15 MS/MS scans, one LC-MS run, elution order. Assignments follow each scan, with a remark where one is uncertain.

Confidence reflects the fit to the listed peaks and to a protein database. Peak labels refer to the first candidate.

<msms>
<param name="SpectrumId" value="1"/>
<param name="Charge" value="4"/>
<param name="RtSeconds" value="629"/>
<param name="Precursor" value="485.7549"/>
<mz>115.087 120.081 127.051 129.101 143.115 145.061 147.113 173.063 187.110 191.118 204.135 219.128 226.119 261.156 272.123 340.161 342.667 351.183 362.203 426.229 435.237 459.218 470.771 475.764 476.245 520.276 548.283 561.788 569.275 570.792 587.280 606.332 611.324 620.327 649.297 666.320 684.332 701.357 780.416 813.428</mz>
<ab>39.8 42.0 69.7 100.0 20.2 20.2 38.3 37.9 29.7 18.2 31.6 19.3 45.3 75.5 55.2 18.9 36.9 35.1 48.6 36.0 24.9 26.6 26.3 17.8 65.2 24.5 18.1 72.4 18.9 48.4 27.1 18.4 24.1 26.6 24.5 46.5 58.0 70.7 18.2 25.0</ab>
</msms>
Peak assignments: 120.081 immonium F; 129.101 y1-H2O; 145.061 a2; 147.113 y1; 187.110 y2-NH3; 204.135 y2; 226.119 int. PQ; 261.156 y3; 272.123 b3; 340.161 int. PQN; 342.667 y7-NH3²⁺; 351.183 y7²⁺; 362.203 y4; 459.218 y5-NH3; 476.245 y5; 561.788 b10-H2O²⁺; 570.792 b10²⁺; 587.280 y6-NH3; 611.324 b11-H2O²⁺; 620.327 b11²⁺; 684.332 y7-NH3; 701.357 y7
Best candidate: GDVAFVKH(+57.02)QTVPQNTGGK, long shot; GDVAFVK(+57.02)HQTVPQNTGGK, long shot

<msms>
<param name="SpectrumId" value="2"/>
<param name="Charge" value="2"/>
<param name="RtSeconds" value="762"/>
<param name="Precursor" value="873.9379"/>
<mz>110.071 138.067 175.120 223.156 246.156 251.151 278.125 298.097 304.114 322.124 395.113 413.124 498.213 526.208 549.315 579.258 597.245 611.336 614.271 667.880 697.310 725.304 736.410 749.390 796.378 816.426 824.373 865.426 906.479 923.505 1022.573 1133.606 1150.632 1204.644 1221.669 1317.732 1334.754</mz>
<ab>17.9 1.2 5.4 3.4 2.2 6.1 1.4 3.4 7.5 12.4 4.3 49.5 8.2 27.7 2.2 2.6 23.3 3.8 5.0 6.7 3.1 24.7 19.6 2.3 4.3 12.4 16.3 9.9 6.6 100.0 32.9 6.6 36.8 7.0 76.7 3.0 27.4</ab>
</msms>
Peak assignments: 110.071 immonium H; 175.120 y1; 223.156 int. HL-CO; 246.156 y2; 251.151 int. HL; 298.097 int. C(+57.02)H; 395.113 b3-H2O; 413.124 b3; 498.213 a4; 526.208 b4; 597.245 b5; 611.336 y11²⁺; 667.880 y12²⁺; 697.310 a6; 725.304 b6; 736.410 y13²⁺; 796.378 a7; 816.426 y14²⁺; 824.373 b7; 865.426 parent-NH3²⁺; 906.479 y8-NH3; 923.505 y8; 1022.573 y9; 1133.606 y10-NH3; 1150.632 y10; 1204.644 y11-NH3; 1221.669 y11; 1317.732 y12-NH3; 1334.754 y12
Best candidate: DC(+57.02)HLAQVPSH(+57.02)TVVAR, likely

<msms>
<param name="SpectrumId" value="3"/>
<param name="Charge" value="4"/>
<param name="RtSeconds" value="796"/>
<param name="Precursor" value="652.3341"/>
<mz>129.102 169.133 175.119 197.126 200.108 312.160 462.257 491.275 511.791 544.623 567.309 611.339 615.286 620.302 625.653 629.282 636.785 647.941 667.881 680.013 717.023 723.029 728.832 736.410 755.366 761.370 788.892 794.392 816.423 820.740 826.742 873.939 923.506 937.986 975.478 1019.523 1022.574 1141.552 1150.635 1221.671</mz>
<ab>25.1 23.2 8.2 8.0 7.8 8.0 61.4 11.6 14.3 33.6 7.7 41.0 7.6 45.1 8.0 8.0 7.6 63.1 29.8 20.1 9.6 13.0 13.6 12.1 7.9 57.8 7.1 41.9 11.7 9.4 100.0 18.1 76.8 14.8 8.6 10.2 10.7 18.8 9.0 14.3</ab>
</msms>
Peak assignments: 175.119 y1; 462.257 y8²⁺; 491.275 y13³⁺; 511.791 y9²⁺; 544.623 y14³⁺; 567.309 y10-NH3²⁺; 611.339 y11²⁺; 636.785 b10²⁺; 667.881 y12²⁺; 680.013 y17³⁺; 723.029 y18³⁺; 736.410 y13²⁺; 761.370 y19³⁺; 794.392 y20³⁺; 816.423 y14²⁺; 826.742 y21³⁺; 873.939 y15²⁺; 923.506 y8; 937.986 y16²⁺; 975.478 b8; 1019.523 y17²⁺; 1022.574 y9; 1141.552 y19²⁺; 1150.635 y10; 1221.671 y11
Best candidate: KPVDEYKDC(+57.02)HLAQVPSH(+57.02)TVVAR, likely

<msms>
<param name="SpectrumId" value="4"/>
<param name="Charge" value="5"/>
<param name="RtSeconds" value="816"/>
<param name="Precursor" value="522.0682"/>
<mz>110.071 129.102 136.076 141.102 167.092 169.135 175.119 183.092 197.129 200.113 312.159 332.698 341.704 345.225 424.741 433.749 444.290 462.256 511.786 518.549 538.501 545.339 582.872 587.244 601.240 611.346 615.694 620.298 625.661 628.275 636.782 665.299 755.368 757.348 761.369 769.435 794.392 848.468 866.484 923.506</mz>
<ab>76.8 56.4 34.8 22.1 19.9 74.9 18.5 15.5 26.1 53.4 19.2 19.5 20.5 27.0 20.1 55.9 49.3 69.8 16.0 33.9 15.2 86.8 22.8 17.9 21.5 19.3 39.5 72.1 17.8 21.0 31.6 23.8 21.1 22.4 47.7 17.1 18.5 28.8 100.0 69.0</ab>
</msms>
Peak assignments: 110.071 immonium H; 136.076 immonium Y; 169.135 int. PV-CO; 175.119 y1; 197.129 int. PV; 332.698 y6-H2O²⁺; 341.704 y6²⁺; 345.225 y3; 424.741 y8-H2O²⁺; 433.749 y8²⁺; 444.290 y4; 545.339 y5; 625.661 y16³⁺; 665.299 b10²⁺; 757.348 b12²⁺; 761.369 y19³⁺; 769.435 y7; 794.392 y20³⁺; 848.468 y8-H2O; 866.484 y8
Best candidate: KPVDEYKDC(+57.02)H(+57.02)LAQVPSHTVVAR, long shot; KPVDEYK(+57.02)DC(+57.02)HLAQVPSHTVVAR, long shot; KPVDE(+57.02)YKDC(+57.02)HLAQVPSHTVVAR, long shot; KPVDEYKD(+57.02)C(+57.02)HLAQVPSHTVVAR, long shot

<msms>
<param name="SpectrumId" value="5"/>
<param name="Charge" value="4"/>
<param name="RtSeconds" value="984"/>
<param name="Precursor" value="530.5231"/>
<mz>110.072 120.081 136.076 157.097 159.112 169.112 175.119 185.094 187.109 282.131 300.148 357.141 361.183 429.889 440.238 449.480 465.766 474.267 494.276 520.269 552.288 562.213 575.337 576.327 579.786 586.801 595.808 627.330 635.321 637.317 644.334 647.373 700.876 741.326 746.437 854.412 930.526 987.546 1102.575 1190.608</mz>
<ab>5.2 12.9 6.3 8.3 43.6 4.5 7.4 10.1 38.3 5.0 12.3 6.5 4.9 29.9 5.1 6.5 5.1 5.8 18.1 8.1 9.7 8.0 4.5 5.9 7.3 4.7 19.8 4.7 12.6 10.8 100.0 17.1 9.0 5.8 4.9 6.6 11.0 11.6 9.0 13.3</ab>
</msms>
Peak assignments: 110.072 immonium H; 175.119 y1; 440.238 y4; 449.480 y16⁴⁺; 520.269 y9²⁺; 627.330 y11²⁺; 741.326 y7; 854.412 y8
Best candidate: QPVPGQQMTLK(+57.02)IEGDHGAR, toss-up

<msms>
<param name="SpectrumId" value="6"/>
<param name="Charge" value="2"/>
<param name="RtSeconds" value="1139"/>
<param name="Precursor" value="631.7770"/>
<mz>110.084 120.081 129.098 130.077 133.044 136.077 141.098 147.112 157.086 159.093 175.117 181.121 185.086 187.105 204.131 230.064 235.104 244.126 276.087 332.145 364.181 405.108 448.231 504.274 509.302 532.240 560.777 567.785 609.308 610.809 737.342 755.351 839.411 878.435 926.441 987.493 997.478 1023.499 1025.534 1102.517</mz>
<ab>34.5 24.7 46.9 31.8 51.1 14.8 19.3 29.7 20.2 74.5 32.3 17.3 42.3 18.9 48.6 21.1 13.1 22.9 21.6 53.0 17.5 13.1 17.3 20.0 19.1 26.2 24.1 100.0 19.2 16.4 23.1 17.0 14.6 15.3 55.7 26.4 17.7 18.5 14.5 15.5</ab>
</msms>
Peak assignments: 133.044 a1; 147.112 y1; 159.093 immonium W; 187.105 y2-NH3; 204.131 y2; 244.126 y5-NH3²⁺; 405.108 b3; 504.274 y5; 987.493 y9; 1102.517 y10
Best candidate: C(+57.02)DEWS(-18.01)VNSVGK, likely

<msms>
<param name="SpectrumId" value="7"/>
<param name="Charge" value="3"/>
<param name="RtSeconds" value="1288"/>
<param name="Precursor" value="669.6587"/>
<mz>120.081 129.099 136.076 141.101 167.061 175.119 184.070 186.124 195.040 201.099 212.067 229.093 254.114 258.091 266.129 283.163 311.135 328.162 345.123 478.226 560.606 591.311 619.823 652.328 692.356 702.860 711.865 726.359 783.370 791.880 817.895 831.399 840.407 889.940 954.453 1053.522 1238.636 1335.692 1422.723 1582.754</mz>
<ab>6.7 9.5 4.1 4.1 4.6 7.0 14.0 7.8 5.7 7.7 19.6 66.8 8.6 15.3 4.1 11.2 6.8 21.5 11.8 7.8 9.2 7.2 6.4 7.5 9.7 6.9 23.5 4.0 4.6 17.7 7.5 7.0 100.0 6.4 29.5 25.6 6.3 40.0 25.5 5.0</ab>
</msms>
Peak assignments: 120.081 immonium F; 175.119 y1; 201.099 a2; 212.067 b2-NH3; 229.093 b2; 258.091 int. PC(+57.02); 311.135 b3-NH3; 328.162 b3; 345.123 int. PC(+57.02)S; 478.226 y4; 560.606 y14³⁺; 591.311 y5; 619.823 y10²⁺; 692.356 y6; 702.860 y12-H2O²⁺; 711.865 y12²⁺; 726.359 int. PC(+57.02)SPK(+57.02)V; 783.370 y13-NH3²⁺; 791.880 y13²⁺; 831.399 y14-H2O²⁺; 840.407 y14²⁺; 889.940 y15²⁺; 954.453 b8; 1053.522 b9; 1238.636 y10; 1335.692 y11; 1422.723 y12; 1582.754 y13
Best candidate: NNVPC(+57.02)SPK(+57.02)VDFTLSSER, likely

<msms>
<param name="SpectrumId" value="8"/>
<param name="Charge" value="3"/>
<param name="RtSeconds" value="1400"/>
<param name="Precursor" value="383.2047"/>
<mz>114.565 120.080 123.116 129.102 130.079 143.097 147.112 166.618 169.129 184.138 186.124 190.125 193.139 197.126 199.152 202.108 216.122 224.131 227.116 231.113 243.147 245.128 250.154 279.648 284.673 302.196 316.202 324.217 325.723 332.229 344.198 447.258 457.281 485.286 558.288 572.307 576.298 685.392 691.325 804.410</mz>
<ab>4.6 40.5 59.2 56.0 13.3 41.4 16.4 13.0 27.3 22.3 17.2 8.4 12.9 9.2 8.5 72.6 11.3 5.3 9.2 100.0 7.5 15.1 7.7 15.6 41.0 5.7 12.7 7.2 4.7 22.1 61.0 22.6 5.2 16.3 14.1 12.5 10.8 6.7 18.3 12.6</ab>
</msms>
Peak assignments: 120.080 immonium F; 129.102 y1-H2O; 147.112 y1; 166.618 y3²⁺; 186.124 int. GK; 224.131 y4²⁺; 231.113 b2; 279.648 y5-H2O²⁺; 316.202 a3; 332.229 y3; 344.198 b3; 447.258 y4; 457.281 b4; 558.288 y5-H2O; 572.307 b5; 576.298 y5; 691.325 y6; 804.410 y7
Best candidate: (+26.02)-FGLLDEDGKK, very likely

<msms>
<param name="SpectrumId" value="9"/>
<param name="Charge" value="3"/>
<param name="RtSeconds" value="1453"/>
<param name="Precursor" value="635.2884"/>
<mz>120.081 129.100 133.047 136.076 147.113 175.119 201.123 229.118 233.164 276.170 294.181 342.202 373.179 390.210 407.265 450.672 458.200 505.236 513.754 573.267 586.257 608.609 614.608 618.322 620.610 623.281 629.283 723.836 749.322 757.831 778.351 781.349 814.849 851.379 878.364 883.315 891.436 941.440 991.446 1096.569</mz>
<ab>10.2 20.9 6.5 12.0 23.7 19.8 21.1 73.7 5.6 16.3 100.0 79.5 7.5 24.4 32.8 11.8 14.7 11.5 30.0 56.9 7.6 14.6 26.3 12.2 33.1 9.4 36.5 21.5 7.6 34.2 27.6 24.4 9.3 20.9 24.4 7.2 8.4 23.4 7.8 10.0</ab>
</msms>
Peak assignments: 136.076 immonium Y; 175.119 y1; 276.170 y2; 373.179 y3-NH3; 390.210 y3; 450.672 b7²⁺; 458.200 b4; 505.236 y4; 573.267 y13³⁺; 586.257 b5; 618.322 y5; 629.283 parent-H2O³⁺; 723.836 y11²⁺; 749.322 b6; 757.831 b12²⁺; 778.351 y6; 781.349 y12²⁺; 814.849 b13²⁺; 883.315 b7-NH3; 891.436 y7
Best candidate: ADRDQYELLC(+57.02)LDNTR plus a sodium ion in place of a proton (+21.982 Da), site not determined, very likely

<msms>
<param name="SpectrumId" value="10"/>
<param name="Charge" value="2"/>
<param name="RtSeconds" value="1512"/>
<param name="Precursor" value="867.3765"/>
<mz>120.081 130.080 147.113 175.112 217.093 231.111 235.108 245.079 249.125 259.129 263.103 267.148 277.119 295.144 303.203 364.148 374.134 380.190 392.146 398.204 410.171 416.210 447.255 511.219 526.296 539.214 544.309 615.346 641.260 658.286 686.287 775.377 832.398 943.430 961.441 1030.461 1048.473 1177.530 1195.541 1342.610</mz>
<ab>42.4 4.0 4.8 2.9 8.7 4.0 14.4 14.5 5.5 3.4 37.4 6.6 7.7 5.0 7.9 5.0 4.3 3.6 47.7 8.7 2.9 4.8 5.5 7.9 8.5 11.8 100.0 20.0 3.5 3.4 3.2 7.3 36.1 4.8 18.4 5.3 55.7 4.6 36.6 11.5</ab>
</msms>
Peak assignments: 120.081 immonium F; 147.113 y1; 235.108 a2; 245.079 int. DE; 249.125 int. EF-CO; 263.103 b2; 267.148 int. FF-CO; 277.119 int. EF; 295.144 int. FF; 303.203 y2; 364.148 a3; 374.134 b3-H2O; 392.146 b3; 398.204 int. PGSK(+27.99); 447.255 y4; 511.219 a4; 526.296 y5-H2O; 539.214 b4; 544.309 y5; 615.346 y6; 658.286 a5; 686.287 b5; 775.377 y7; 832.398 y8; 943.430 y9-H2O; 961.441 y9; 1030.461 y10-H2O; 1048.473 y10; 1177.530 y11-H2O; 1195.541 y11; 1342.610 y12
Best candidate: FDEFFSEGC(+57.02)APGSK(+27.99)K, very likely

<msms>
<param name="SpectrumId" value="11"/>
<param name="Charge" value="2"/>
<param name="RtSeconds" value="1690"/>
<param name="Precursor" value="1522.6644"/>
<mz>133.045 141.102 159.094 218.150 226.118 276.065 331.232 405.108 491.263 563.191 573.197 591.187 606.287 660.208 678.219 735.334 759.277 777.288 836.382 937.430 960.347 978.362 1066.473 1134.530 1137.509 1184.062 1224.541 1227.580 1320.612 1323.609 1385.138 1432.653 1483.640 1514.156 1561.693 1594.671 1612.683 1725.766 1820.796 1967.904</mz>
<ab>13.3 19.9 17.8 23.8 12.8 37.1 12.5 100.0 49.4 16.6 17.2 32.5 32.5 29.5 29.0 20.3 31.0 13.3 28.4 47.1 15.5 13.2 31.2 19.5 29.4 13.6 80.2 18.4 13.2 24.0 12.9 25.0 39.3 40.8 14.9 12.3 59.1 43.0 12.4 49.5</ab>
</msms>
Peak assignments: 133.045 a1; 159.094 immonium W; 218.150 y2; 276.065 b2; 331.232 y3; 405.108 b3; 491.263 y4; 563.191 a4; 591.187 b4; 606.287 y5; 660.208 b5-H2O; 678.219 b5; 735.334 y6; 759.277 b6-H2O; 777.288 b6; 836.382 y7; 937.430 y8; 960.347 b8-H2O; 978.362 b8; 1066.473 y9; 1134.530 y20²⁺; 1137.509 y10; 1184.062 y21²⁺; 1224.541 y11; 1227.580 y22²⁺; 1320.612 y23²⁺; 1323.609 y12; 1385.138 y24²⁺; 1432.653 b12; 1483.640 y13; 1514.156 parent-NH3²⁺; 1561.693 b13; 1594.671 y14-H2O; 1612.683 y14; 1725.766 y15; 1820.796 b15; 1967.904 y17
Best candidate: C(+57.02)DEWSVNSVGK(+57.02)IEC(+57.02)VSAETTEDC(+57.02)IAK, likely

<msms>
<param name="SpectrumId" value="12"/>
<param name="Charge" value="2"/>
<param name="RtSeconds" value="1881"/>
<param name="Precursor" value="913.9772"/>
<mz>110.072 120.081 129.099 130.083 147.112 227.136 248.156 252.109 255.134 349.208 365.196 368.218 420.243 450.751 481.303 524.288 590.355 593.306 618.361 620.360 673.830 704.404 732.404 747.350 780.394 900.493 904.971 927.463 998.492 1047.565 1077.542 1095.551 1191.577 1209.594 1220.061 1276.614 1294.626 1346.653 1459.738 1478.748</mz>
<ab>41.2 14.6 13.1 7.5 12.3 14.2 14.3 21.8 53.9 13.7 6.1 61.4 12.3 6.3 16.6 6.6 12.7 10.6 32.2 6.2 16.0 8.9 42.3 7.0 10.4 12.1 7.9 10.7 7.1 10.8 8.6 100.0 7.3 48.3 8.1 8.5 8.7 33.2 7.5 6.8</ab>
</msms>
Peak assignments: 110.072 immonium H; 120.081 immonium F; 147.112 y1; 227.136 a2; 252.109 int. HN; 255.134 b2; 349.208 y3; 365.196 int. LHN; 368.218 b3; 420.243 y4; 450.751 b8²⁺; 481.303 b4; 524.288 b9²⁺; 618.361 b5; 620.360 y6; 673.830 y12²⁺; 732.404 b6; 780.394 y7; 900.493 b8; 904.971 parent-H2O²⁺; 927.463 y8; 998.492 y9; 1047.565 b9; 1077.542 y10-H2O; 1095.551 y10; 1191.577 y11-H2O; 1209.594 y11; 1276.614 b11-H2O; 1294.626 b11; 1346.653 y12; 1459.738 y13; 1478.748 b13
Best candidate: (+26.02)-VELLHNPAFC(+57.02)SLATTK, very likely

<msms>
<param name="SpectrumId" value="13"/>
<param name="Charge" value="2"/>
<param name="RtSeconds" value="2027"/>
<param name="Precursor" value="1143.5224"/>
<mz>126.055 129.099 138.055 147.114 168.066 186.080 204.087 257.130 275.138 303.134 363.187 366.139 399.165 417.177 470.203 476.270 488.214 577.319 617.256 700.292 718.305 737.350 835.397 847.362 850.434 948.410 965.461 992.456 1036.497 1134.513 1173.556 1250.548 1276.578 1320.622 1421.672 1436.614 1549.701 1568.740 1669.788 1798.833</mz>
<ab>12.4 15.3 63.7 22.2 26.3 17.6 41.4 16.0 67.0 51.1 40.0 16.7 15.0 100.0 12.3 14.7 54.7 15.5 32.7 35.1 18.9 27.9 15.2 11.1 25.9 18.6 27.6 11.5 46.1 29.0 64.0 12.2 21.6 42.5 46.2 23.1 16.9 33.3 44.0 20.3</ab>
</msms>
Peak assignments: 147.114 y1; 275.138 a2; 303.134 b2; 363.187 y3; 399.165 b3-H2O; 417.177 b3; 470.203 b4-H2O; 476.270 y4; 488.214 b4; 577.319 y5; 617.256 b5; 700.292 b6-H2O; 718.305 b6; 737.350 y6; 835.397 y14²⁺; 847.362 b7-H2O; 850.434 y7; 948.410 b8-H2O; 965.461 y8; 992.456 y17²⁺; 1036.497 y9; 1134.513 parent-H2O²⁺; 1173.556 y10; 1250.548 b10; 1320.622 y11; 1421.672 y12; 1436.614 b12; 1549.701 b13; 1568.740 y13; 1669.788 y14; 1798.833 y15
Best candidate: (+26.02)-EFNAETFTFHADIC(+57.02)TLSEK, very likely

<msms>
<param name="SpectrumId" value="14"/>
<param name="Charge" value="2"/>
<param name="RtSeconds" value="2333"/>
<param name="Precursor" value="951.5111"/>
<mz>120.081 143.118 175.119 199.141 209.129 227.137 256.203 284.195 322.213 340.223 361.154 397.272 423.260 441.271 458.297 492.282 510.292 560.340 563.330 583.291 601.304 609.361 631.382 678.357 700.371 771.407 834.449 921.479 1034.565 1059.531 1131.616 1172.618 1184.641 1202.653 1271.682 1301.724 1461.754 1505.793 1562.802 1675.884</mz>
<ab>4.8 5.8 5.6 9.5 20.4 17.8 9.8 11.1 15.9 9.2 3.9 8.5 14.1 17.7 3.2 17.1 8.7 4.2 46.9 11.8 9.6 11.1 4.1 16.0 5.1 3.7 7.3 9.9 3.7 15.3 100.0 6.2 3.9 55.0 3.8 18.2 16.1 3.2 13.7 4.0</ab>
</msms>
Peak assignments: 120.081 immonium F; 175.119 y1; 209.129 b2-H2O; 227.137 b2; 322.213 b3-H2O; 340.223 b3; 361.154 int. TC(+57.02)V; 423.260 b4-H2O; 441.271 b4; 563.330 y4; 583.291 b5-H2O; 601.304 b5; 678.357 y5; 700.371 b6; 771.407 b7; 834.449 y7; 921.479 y8; 1034.565 y9; 1131.616 y10; 1184.641 y11-H2O; 1202.653 y11; 1301.724 y12; 1461.754 y13; 1562.802 y14; 1675.884 y15
Best candidate: (+26.02)-VTLTC(+57.02)VAPLSGVDFQLR, likely

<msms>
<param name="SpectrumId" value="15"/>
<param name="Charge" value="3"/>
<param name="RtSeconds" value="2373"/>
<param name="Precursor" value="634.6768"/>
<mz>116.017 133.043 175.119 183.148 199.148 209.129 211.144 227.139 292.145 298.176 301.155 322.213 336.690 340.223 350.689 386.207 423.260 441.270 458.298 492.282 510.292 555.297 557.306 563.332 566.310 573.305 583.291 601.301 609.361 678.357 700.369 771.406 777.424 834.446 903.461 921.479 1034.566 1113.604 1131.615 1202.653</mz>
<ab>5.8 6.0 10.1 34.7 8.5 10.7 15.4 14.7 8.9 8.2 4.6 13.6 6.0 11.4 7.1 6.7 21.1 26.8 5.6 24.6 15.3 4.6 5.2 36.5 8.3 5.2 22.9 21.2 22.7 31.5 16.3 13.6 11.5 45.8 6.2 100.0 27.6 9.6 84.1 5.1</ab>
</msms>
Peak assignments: 133.043 immonium C(cam); 175.119 y1; 183.148 int. PL-CO; 209.129 b2-H2O; 211.144 int. PL; 227.139 b2; 298.176 int. PLS; 322.213 b3-H2O; 340.223 b3; 423.260 b4-H2O; 441.270 b4; 557.306 y10-H2O²⁺; 563.332 y4; 566.310 y10²⁺; 573.305 a5; 583.291 b5-H2O; 601.301 b5; 678.357 y5; 700.369 b6; 771.406 b7; 777.424 y6; 834.446 y7; 903.461 y8-H2O; 921.479 y8; 1034.566 y9; 1113.604 y10-H2O; 1131.615 y10; 1202.653 y11
Best candidate: (+26.02)-VTLTC(+57.02)VAPLSGVDFQLR, likely

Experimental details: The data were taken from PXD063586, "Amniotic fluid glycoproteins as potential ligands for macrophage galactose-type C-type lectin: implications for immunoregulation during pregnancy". Organism of origin: Homo sapiens. The sample: material: amniotic fluid. The protein sample was treated with trypsin for digestion. Acquisition instrument: Orbitrap Exploris 480.